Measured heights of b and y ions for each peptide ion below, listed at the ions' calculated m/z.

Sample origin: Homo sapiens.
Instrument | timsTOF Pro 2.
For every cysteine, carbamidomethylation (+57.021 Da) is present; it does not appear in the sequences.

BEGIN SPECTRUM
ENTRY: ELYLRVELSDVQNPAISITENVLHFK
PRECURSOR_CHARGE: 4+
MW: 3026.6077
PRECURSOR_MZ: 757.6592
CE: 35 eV
m/z | relative abundance | assignment
---: | ---: | ---:
243.134 | 18 | b2
294.181 | 21 | y2
338.195 | 21 | b5^2+
406.197 | 100 | b3
431.240 | 26 | y3
544.324 | 49 | y4
550.809 | 49 | y9^2+
594.325 | 33 | y10^2+
609.822 | 48 | b10^2+
643.393 | 52 | y5
686.385 | 69 | y12^2+
734.912 | 29 | y13^2+
757.436 | 9 | y6
774.451 | 20 | b6
780.407 | 46 | b13^2+
791.933 | 29 | y14^2+
855.962 | 29 | y15^2+
886.478 | 9 | y7
903.493 | 29 | b7
963.010 | 25 | y17^2+
987.526 | 46 | y8
1063.068 | 33 | y19^2+
1100.610 | 9 | y9
1187.642 | 53 | y10
1218.636 | 30 | b10
1300.726 | 19 | y11
1317.705 | 9 | b11
1371.763 | 47 | y12
1468.816 | 11 | y13
1559.806 | 22 | b13
END SPECTRUM

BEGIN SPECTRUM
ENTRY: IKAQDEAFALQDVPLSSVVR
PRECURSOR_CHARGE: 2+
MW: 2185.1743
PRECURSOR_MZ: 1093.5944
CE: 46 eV
m/z | relative abundance | assignment
---: | ---: | ---:
441.282 | 52 | b4
547.320 | 52 | y5
556.309 | 48 | b5
660.404 | 46 | y6
756.389 | 21 | b7
757.457 | 100 | y7
856.525 | 44 | y8
971.552 | 40 | y9
974.494 | 46 | b9
1087.578 | 44 | b10
1099.611 | 40 | y10
1212.695 | 52 | y11
1283.732 | 25 | y12
1429.732 | 21 | b13
1430.800 | 69 | y13
END SPECTRUM

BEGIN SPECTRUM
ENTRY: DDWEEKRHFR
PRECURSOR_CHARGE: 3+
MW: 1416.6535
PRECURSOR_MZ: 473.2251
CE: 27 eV
m/z | relative abundance | assignment
---: | ---: | ---:
322.187 | 11 | y2
372.225 | 40 | y5^2+
436.746 | 38 | y6^2+
459.246 | 22 | y3
501.267 | 64 | y7^2+
546.183 | 10 | b4
594.307 | 100 | y8^2+
651.821 | 13 | y9^2+
END SPECTRUM

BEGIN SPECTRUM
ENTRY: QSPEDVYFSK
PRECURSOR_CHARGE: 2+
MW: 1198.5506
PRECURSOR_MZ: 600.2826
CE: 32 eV
m/z | relative abundance | assignment
---: | ---: | ---:
234.145 | 29 | y2
313.151 | 40 | b3
381.213 | 65 | y3
442.193 | 14 | b4
544.277 | 46 | y4
643.345 | 49 | y5
758.372 | 71 | y6
887.415 | 32 | y7
984.467 | 100 | y8
1071.499 | 17 | y9
END SPECTRUM

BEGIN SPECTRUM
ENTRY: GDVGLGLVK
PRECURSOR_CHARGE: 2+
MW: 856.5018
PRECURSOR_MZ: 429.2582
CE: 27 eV
m/z | relative abundance | assignment
---: | ---: | ---:
246.181 | 70 | y2
416.287 | 68 | y4
499.251 | 43 | b6
529.371 | 100 | y5
586.392 | 18 | y6
685.461 | 21 | y7
END SPECTRUM

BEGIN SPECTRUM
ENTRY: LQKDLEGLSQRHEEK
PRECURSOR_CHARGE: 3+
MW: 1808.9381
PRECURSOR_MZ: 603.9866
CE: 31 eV
m/z | relative abundance | assignment
---: | ---: | ---:
242.150 | 18 | b2
485.272 | 70 | b4
542.257 | 14 | y4
542.281 | 50 | y9^2+
598.356 | 30 | b5
606.802 | 72 | y10^2+
663.344 | 100 | y11^2+
720.857 | 97 | y12^2+
784.905 | 61 | y13^2+
826.417 | 34 | y6
848.934 | 16 | y14^2+
913.449 | 28 | y7
1083.554 | 68 | y9
1212.597 | 15 | y10
END SPECTRUM

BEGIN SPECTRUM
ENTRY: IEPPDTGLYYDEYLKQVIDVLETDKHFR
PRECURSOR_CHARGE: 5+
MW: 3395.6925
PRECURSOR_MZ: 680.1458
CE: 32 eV
m/z | relative abundance | assignment
---: | ---: | ---:
322.187 | 16 | y2
402.212 | 36 | y6^2+
459.246 | 36 | y3
523.275 | 49 | y8^2+
552.266 | 41 | b5
587.341 | 100 | y4
630.323 | 74 | y10^2+
710.336 | 20 | b7
823.420 | 34 | b8
864.476 | 57 | y14^2+
932.458 | 80 | y7
1124.584 | 62 | y18^2+
1144.611 | 18 | y9
1259.638 | 59 | y10
END SPECTRUM

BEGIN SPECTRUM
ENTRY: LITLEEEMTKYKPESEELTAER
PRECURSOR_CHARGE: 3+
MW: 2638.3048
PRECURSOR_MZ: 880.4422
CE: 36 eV
m/z | relative abundance | assignment
---: | ---: | ---:
227.175 | 32 | b2
328.223 | 46 | b3
441.307 | 64 | b4
570.350 | 31 | b5
580.775 | 31 | y10^2+
589.330 | 12 | y5
644.823 | 12 | y11^2+
699.392 | 73 | b6
718.373 | 57 | y6
740.392 | 93 | b12^2+
906.446 | 27 | y15^2+
934.448 | 26 | y8
959.475 | 29 | b8
961.477 | 29 | b16^2+
970.967 | 39 | y16^2+
1035.488 | 27 | y17^2+
1063.490 | 30 | y9
1100.010 | 63 | y18^2+
1156.552 | 57 | y19^2+
1160.543 | 48 | y10
1188.618 | 25 | b10
1207.076 | 29 | y20^2+
1233.104 | 100 | b21^2+
1351.681 | 12 | b11
1451.701 | 57 | y12
1479.776 | 37 | b12
END SPECTRUM

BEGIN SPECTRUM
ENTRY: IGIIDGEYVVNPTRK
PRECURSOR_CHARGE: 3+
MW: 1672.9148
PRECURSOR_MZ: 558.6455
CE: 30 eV
m/z | relative abundance | assignment
---: | ---: | ---:
284.197 | 14 | b3
397.281 | 27 | b4
404.262 | 26 | y3
407.251 | 31 | y7^2+
488.782 | 45 | y8^2+
501.314 | 100 | y4
512.308 | 7 | b5
581.814 | 27 | y10^2+
615.357 | 61 | y5
639.328 | 44 | y11^2+
695.870 | 41 | y12^2+
698.372 | 6 | b7
714.426 | 7 | y6
752.412 | 21 | y13^2+
780.923 | 52 | y14^2+
813.494 | 30 | y7
861.435 | 25 | b8
976.557 | 26 | y8
1105.600 | 6 | y9
1162.621 | 21 | y10
1277.648 | 27 | y11
1390.733 | 6 | y12
END SPECTRUM

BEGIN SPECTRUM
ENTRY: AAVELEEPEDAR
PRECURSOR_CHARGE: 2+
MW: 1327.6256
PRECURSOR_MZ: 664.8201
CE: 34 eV
m/z | relative abundance | assignment
---: | ---: | ---:
242.150 | 65 | b3
246.156 | 60 | y2
361.183 | 54 | y3
371.193 | 53 | b4
484.277 | 22 | b5
490.226 | 24 | y4
587.278 | 100 | y5
613.319 | 48 | b6
716.321 | 69 | y6
742.362 | 21 | b7
839.415 | 10 | b8
845.364 | 80 | y7
958.448 | 53 | y8
1087.490 | 46 | y9
1186.559 | 47 | y10
END SPECTRUM

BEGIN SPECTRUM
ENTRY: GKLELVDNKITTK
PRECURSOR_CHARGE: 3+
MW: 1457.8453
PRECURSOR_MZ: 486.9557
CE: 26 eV
m/z | relative abundance | assignment
---: | ---: | ---:
248.160 | 100 | y2
299.208 | 22 | b3
349.208 | 47 | y3
352.719 | 60 | y6^2+
410.232 | 90 | y7^2+
428.250 | 45 | b4
459.766 | 72 | y8^2+
462.292 | 69 | y4
516.308 | 80 | y9^2+
541.334 | 25 | b5
580.830 | 70 | y10^2+
590.387 | 13 | y5
637.372 | 49 | y11^2+
640.403 | 22 | b6
704.430 | 10 | y6
755.430 | 10 | b7
819.457 | 62 | y7
918.525 | 56 | y8
1031.609 | 10 | y9
1160.652 | 25 | y10
END SPECTRUM